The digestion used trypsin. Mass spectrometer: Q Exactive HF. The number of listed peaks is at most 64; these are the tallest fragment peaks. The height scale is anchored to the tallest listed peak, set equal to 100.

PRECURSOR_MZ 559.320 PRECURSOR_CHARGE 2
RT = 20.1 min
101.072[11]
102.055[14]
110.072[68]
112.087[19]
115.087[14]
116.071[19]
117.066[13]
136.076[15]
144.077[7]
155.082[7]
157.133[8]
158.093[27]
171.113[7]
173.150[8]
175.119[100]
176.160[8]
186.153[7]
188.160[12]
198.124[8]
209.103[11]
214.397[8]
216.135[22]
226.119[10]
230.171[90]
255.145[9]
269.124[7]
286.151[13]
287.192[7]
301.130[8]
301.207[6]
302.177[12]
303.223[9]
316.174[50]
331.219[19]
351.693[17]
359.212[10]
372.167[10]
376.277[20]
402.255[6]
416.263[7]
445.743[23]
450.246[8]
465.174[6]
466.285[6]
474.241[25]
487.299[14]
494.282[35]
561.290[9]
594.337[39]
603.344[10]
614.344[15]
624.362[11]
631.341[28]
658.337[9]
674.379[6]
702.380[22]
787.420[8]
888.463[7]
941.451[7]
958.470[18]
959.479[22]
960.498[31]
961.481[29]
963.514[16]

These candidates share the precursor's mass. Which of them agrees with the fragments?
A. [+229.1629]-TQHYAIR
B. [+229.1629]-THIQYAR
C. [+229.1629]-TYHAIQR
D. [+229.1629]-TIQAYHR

Final answer: C, [+229.1629]-TYHAIQR. The b and y ions that match come to 3 for A, 3 for B, 10 for C and 3 for D.

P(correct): 0.99
Fragment assignments:
- 175.119: y1
- 230.171: whole tag
- 110.072: immonium H
- 494.282: b2
- 631.341: b3
- 158.093: y1-NH3
- 702.380: b4
- 331.219: b1
- 112.087: immonium R-NH3
- 351.693: b4²⁺
- 136.076: immonium Y
- 487.299: y4
- 286.151: y2-NH3
- 101.072: immonium Q
- 624.362: y5
- 603.344: a3
- 372.167: int(YHA)
- 303.223: a1
- 450.246: int(HAIQ)
- 787.420: y6
- 416.263: y3
- 674.379: a4
- 466.285: a2